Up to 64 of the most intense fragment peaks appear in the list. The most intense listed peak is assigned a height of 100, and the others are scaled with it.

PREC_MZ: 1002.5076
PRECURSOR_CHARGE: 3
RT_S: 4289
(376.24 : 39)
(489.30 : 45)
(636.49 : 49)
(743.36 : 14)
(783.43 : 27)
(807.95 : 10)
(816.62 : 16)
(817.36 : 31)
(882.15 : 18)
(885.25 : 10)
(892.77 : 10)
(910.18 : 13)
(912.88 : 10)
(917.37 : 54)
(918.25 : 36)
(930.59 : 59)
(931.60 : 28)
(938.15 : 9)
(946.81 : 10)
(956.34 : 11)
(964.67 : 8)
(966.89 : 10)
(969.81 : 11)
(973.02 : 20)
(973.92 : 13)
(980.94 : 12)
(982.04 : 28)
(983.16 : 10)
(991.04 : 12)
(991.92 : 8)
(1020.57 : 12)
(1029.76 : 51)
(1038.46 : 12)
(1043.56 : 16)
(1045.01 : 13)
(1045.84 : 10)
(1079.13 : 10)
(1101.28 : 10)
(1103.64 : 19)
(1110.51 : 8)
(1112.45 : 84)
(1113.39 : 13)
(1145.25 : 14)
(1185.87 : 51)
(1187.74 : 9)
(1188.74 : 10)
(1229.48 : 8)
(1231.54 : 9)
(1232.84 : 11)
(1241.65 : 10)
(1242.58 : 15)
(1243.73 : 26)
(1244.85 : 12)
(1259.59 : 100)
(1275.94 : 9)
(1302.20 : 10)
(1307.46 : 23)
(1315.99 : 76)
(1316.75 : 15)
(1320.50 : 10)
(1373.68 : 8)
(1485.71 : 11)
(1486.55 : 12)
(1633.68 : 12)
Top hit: [TMT6plex]-WEENEPTQNQFGEGSLFFFLK[TMT6plex] [0.99]
Mods: a TMT 6/10/11-plex tag on the N-terminus and a TMT 6/10/11-plex tag on K21
Elemental formula: C135[13C]8H203N29[15N]2O40
Theoretical neutral mass: 3004.5013 Da
Precursor error: -0.1 ppm
Intensity explained: 62%
Cleavages seen: 13 of 20
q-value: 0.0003
Residues whose order the peaks leave open: W1-E2, E3-E5, P6-Q8, N9-Q10, G14-S15
What each peak is: y1 at 376.24, y2 at 489.30, y3 at 636.49, b10(2+) at 743.36, y4 at 783.43, b11-18(2+) at 807.95, b11(2+) at 817.36, y13(2+) at 882.15, b13(2+) at 910.18, b5 at 917.37, b5 13C at 918.25, y5 at 930.59, y5 13C at 931.60, b15-18(2+) at 973.02, b15(2+) at 982.04, b16-18(2+) at 1029.76, b16(2+) at 1038.46, y6 at 1043.56, y16(2+) at 1045.01, b17(2+) at 1112.45, b18(2+) at 1185.87, y8 at 1187.74, y19(2+) at 1231.54, b20(2+) at 1315.99, y9 at 1316.75, y10 at 1373.68, b10 at 1485.71, b10 13C at 1486.55

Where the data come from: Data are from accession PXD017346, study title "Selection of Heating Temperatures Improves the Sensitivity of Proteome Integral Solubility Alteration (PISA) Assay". Sample organism: Homo sapiens. Conditions of this sample: material: cell line lysate. The peptides come from proteins digested with trypsin. Instrument: Orbitrap Fusion, CID. MS2 resolution: low (0.5 m/z tolerance).